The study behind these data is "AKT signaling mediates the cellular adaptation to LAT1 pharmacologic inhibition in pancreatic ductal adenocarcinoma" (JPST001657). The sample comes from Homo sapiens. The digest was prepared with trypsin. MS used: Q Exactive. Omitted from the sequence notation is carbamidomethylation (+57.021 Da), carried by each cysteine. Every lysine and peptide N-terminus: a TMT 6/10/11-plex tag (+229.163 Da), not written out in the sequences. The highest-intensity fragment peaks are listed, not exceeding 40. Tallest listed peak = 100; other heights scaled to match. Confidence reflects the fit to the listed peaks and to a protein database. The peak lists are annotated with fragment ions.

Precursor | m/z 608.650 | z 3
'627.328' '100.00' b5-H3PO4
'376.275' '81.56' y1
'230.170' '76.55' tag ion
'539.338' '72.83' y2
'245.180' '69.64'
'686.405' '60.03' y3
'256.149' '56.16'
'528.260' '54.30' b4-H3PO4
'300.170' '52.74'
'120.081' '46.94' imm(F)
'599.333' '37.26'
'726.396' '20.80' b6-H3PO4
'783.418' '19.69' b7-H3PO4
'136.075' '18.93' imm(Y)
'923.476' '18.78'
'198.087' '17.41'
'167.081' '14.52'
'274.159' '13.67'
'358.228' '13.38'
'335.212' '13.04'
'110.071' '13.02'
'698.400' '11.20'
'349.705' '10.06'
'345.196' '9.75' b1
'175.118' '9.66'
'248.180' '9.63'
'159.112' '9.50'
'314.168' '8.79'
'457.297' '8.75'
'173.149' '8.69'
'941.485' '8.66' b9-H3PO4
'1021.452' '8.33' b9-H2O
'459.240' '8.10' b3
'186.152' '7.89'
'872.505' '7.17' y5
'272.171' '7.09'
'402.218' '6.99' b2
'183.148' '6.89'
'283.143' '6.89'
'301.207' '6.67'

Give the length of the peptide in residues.
13 residues.

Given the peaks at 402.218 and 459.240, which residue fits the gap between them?
Here the gap is 57.022, a match for glycine (G) with its residue mass of 57.021.

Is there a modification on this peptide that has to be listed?
Yes, the peptide bears phosphorylation on S4.

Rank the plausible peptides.
DGGS[Phospho]VVGASVFYK - 99%